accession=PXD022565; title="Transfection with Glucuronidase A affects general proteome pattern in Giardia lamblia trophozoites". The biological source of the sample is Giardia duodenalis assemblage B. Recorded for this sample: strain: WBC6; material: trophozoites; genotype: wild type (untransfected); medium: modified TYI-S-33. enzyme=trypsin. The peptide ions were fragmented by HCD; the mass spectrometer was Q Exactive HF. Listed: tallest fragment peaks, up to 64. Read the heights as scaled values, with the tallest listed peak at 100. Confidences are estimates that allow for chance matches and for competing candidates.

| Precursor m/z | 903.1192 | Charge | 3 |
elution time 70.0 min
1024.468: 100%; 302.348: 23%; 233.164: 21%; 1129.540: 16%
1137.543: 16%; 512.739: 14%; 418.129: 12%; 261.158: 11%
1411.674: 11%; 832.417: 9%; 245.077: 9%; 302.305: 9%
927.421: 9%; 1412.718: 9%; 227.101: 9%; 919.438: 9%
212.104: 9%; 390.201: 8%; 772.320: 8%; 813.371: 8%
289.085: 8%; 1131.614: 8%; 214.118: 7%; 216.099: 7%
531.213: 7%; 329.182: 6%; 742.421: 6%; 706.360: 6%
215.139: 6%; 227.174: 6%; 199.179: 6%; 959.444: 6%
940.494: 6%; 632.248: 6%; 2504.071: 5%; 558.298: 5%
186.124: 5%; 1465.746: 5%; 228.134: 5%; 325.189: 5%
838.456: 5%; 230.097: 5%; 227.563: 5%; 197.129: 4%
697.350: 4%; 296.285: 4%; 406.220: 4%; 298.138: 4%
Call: FLEIDDPEAVLTNLLPNFSC[+57.0215]IMR
Estimated confidence: fairly high
Next best: none in contention
Modified residues: carbamidomethylation on C20
Chemical formula: C121H191N29O37S2
Share of listed intensity explained: 59%
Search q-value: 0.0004
From protein: Ubiquitin fusion degradation protein 1 (QR46_0347, A0A132NZZ1)
Location: 134-156
Species: Giardia duodenalis
Fragment annotation: 197.13: internal LT-18; 199.18: internal LL-28; 212.10: internal PN; 215.14: internal LT; 216.10: internal TN; 227.10: internal PE; 227.17: internal LL; 228.13: internal NL; 233.16: a2; 261.16: b2; 298.14: internal PEA; 325.19: internal LPN; 329.18: internal LTN; 390.20: b3; 512.74: y8(2+); 813.37: y6; 927.42: y7; 959.44: b8; 1024.47: y8; 1129.54: b10; 1137.54: y9; 1465.75: y12